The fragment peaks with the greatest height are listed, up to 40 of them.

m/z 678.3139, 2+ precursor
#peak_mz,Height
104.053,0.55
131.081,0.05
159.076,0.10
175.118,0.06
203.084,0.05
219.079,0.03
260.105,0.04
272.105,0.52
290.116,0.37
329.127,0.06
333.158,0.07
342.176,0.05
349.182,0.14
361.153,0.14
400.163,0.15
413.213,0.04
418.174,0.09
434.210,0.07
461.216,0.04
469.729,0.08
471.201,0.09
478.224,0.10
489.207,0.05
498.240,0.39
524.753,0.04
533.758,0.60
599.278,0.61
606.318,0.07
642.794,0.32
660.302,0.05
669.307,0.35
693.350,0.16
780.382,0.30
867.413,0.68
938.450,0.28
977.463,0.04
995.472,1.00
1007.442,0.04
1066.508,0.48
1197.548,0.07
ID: ASMAGASSSKESSR
Reliability: 0.99
Also possible: n/a
PTMs: none
Formula: C51H90N18O23S
Precursor error: -1.1 ppm
Matched intensity: 98%
Bonds covered: 12 of 13
Taxon: Homo sapiens
Fragment ions:
104.05 → Imm-M
131.08 → a2
159.08 → b2
175.12 → y1
203.08 → internal MA
219.08 → internal SM
260.11 → internal MAG
272.11 → b3-H2O
290.12 → b3
333.16 → a4
349.18 → y3
361.15 → b4
400.16 → b5-H2O
418.17 → b5
434.21 → y8++
461.22 → y9-NH3++
469.73 → y9++
471.20 → b6-H2O
478.22 → y4
489.21 → b6
498.24 → y10++
524.75 → y11-H2O++
533.76 → y11++
599.28 → y12++
606.32 → y5
642.79 → y13++
669.31 → precursor-H2O++
693.35 → y6
780.38 → y7
867.41 → y8
938.45 → y9
977.46 → y10-H2O
995.47 → y10
1007.44 → b11
1066.51 → y11
1197.55 → y12

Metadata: Origin (species): Homo sapiens. Sample conditions: strain: HEK293T; material: cells. Peptides were generated by digestion with trypsin. Fragmentation was carried out by HCD.